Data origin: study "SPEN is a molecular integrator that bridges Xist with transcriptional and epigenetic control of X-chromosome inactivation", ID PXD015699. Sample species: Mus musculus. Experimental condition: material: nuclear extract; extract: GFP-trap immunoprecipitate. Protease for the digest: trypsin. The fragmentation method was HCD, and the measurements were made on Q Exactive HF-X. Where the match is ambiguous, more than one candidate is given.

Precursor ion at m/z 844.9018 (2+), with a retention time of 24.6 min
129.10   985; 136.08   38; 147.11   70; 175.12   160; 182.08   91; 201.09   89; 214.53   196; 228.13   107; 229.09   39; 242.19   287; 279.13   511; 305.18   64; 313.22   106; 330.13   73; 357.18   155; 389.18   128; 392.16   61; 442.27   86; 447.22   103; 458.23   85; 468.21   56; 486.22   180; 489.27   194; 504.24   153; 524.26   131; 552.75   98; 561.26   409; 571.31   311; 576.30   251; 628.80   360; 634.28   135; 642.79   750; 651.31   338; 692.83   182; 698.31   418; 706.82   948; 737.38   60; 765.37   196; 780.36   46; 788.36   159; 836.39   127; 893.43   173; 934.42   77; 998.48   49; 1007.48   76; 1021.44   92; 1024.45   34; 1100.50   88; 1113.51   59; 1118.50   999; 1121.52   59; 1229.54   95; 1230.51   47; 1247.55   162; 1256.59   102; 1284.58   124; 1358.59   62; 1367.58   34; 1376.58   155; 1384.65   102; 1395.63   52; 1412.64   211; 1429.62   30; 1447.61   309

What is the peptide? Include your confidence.
#1 LKAEEPSGADDSPSGTK (high, 99%)

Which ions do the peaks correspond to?
129.10 -> y1-H2O, 147.11 -> y1, 242.19 -> b2, 305.18 -> y3, 313.22 -> b3, 330.13 -> int. AEE, 442.27 -> b4, 458.23 -> int. KAEE, 489.27 -> y5, 571.31 -> b5, 576.30 -> y6, 692.83 -> b14^2+, 737.38 -> b7-H2O, 788.36 -> y16^2+, 836.39 -> p-NH3^2+, 934.42 -> y10, 998.48 -> b10, 1021.44 -> y11, 1100.50 -> y12-H2O, 1113.51 -> b11, 1118.50 -> y12, 1229.54 -> y13-H2O, 1230.51 -> y13-NH3, 1247.55 -> y13, 1358.59 -> y14-H2O, 1367.58 -> b14-NH3, 1376.58 -> y14, 1384.65 -> b14, 1429.62 -> y15-H2O, 1447.61 -> y15

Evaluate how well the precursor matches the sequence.
We calculate m/z 844.9023, so the error is -0.6 ppm.

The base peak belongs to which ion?
m/z 1118.50 is labelled y12, which refers to the last 12 residues (PSGADDSPSGTK), charge 1+.

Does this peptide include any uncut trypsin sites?
1: after K2.

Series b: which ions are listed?
b2, b3, b4, b5, b10, b11 and b14.